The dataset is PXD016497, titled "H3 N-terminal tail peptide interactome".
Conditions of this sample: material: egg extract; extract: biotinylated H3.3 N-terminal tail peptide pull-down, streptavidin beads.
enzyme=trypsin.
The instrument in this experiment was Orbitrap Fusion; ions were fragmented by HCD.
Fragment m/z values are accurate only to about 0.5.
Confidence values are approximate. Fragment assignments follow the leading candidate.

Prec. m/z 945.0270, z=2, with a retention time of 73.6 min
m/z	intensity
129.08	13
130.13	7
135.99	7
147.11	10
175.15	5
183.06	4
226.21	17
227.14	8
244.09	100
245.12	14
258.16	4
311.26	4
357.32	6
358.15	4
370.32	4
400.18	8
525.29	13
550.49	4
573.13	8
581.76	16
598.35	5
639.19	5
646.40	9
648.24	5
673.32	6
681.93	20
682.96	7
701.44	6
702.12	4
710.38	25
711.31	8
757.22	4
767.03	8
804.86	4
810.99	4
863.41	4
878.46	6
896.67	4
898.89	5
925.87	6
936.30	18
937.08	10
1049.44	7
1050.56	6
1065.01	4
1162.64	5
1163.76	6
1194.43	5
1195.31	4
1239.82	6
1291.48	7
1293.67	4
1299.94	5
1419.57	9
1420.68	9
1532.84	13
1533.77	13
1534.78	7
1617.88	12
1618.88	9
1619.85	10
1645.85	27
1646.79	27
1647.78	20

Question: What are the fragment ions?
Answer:
147.11 y_1+
244.09 y_2+
357.32 y_3+
598.35 y_6+
400.18 b_3+
1049.44 b_9+
525.29 b_9++
1162.64 b_10+
581.76 b_10++
1291.48 b_11+
646.40 b_11++
681.93 b_12++
1419.57 b_13+
1532.84 b_14+
1645.85 b_15+
129.08 y_1-H2O+
226.21 y_2-H2O+
258.16 a_2+
1617.88 a_15+
710.38 y_7-NH3+ or b_13++
1420.68 b_13+ isotope
1533.77 b_14+ isotope
1646.79 b_15+ isotope

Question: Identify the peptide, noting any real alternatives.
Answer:
1. ERNPPLNDIIEAGLIPK, 99%

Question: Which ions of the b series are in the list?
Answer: b3, b9, b10, b11, b12, b13, b14 and b15.

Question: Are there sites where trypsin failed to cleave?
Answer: The sequence shows 1: after R2.